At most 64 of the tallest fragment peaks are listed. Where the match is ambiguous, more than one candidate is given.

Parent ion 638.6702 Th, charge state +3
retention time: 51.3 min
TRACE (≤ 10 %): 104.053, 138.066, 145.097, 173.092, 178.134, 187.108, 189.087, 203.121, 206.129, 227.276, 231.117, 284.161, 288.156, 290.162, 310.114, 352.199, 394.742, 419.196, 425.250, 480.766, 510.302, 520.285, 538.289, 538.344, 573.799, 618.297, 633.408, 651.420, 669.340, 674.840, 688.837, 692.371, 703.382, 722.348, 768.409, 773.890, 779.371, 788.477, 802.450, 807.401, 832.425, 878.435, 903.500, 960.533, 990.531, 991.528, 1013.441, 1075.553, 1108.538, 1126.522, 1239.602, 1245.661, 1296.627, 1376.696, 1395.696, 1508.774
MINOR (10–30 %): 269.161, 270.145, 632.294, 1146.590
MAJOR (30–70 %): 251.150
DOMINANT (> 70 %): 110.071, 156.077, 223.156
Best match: HITSVMVADGDHLLGVLH
Estimated probability: 0.99
Mods: none | Precursor error: +3.1 ppm | Explained intensity: 79% | Bond coverage: 15 of 17 | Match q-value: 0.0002 | Precursor neutral mass: 1912.989 Da | Order not fixed by the main ion series: H1-I2, S4-V5
Peak labels: 156.077 (y1) | 269.161 (y2) | 425.250 (y4) | 651.420 (y6) | 788.477 (y7) | 394.742 (y7++) | 903.500 (y8) | 960.533 (y9) | 480.766 (y9++) | 1075.553 (y10) | 1146.590 (y11) | 573.799 (y11++) | 1245.661 (y12) | 1376.696 (y13) | 832.425 (y16++) | 251.150 (b2) | 352.199 (b3) | 669.340 (b6) | 768.409 (b7) | 1126.522 (b11) | 632.294 (b12++) | 688.837 (b13++) | 773.890 (b15++) | 138.066 (y1-H2O) | 520.285 (b5-H2O) | 223.156 (a2) | 187.108 (SV internal) | 189.087 (TS internal) | 203.121 (VM-CO internal) | 231.117 (VM internal) | 270.145 (TSV-H2O internal) | 288.156 (TSV internal) | 310.114 (GDH internal) | 419.196 (TSVM internal) | 104.053 (Imm-M) | 110.071 (Imm-H)

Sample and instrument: Proteolysis: trypsin. Fragmentation by HCD.